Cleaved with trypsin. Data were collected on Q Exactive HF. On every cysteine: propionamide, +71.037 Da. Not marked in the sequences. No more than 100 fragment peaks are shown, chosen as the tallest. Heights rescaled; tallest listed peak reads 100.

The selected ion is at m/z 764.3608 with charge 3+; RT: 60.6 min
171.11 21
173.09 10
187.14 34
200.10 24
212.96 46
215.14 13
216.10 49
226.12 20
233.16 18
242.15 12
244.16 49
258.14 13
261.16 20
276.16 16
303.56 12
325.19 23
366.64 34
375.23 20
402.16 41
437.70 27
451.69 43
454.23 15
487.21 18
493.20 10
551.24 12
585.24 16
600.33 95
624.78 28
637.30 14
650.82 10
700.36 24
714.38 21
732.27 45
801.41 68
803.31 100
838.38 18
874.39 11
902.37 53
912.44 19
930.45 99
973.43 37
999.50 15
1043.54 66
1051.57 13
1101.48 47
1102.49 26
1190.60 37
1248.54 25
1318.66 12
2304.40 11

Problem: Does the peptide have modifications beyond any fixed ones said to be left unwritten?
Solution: Yes, this peptide carries oxidation on M6.

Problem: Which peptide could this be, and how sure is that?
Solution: HFENGM[Oxidation]AVAQFLESNPQVEK
Chance of being right: 99%

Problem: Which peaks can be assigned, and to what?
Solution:
y2	276.16
y3	375.23
y5	600.33
y6	714.38
y7	801.41
y8	930.45
y9	1043.54
y10	1190.60
y11	1318.66
b5	585.24
b6	732.27
b6++	366.64
b7	803.31
b7++	402.16
b8	902.37
b8++	451.69
b9	973.43
b9++	487.21
b10	1101.48
b10++	551.24
b11	1248.54
b11++	624.78
y2-H2O	258.14
y8-H2O	912.44
y11-H2O++	650.82
a8	874.39
internal-AV	171.11
internal-AQ	200.10
internal-PQ	226.12
internal-FL-CO	233.16
internal-AVA	242.15
internal-FL	261.16
internal-PQV	325.19
internal-PQVE	454.23

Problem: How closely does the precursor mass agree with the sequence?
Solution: Theoretical m/z 764.3636; mass error -3.6 ppm.

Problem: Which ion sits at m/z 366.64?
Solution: mz=366.64; ion=b6++; description=the first 6 residues (HFENGM), charge 2+